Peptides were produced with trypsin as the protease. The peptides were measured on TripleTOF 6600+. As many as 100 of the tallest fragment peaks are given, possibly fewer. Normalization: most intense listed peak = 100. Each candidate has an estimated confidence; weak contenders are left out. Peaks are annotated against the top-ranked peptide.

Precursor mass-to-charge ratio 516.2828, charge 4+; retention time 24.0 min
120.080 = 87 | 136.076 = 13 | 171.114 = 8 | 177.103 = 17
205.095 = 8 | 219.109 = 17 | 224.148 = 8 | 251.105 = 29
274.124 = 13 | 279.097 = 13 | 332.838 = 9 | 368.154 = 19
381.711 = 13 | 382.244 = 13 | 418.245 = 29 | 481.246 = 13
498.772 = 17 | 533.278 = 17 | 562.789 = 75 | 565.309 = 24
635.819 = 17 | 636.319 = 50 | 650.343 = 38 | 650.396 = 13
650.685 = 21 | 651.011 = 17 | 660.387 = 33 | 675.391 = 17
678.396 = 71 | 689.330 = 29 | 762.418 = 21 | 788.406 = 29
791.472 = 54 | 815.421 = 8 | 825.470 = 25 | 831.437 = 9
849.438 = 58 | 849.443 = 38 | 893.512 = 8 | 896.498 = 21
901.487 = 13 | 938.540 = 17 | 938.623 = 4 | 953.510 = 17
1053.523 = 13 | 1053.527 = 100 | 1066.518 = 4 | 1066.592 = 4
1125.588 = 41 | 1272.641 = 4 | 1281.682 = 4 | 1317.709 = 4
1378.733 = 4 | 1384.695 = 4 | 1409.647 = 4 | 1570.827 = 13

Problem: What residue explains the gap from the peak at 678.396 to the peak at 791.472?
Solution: Difference 113.076, in line with leucine or isoleucine (L/I) (residue mass 113.084).

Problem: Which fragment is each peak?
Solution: 418.245: y3 +KDR; 675.391: y6 +GSI; 762.418: y7 +S; 381.711: y7²⁺; 849.443: y8 +S; 332.838: y9³⁺ +F; 1053.527: y10 +G; 562.789: y11²⁺ +A; 636.319: y12²⁺ +F; 1384.695: y13 +I; 1570.827: y15 +SV; 650.343: y19³⁺; 171.114: b2 +IG; 678.396: b7; 791.472: b8 +I; 938.540: b9 +F; 1066.592: b11 +AG; 831.437: y8-H2O; 660.387: b7-H2O; 650.396: a7; 120.080: imm(F)

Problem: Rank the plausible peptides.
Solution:
1. IGAIHSVIFAGFSSGSIKDR	0.99

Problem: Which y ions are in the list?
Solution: y3, y6, y7, y8, y9, y10, y11, y12, y13, y15 and y19.

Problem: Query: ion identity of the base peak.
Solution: The identity of the m/z 1053.527 peak is y10: the last 10 residues (GFSSGSIKDR), charge 1+.

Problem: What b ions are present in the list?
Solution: b2, b7, b8, b9 and b11.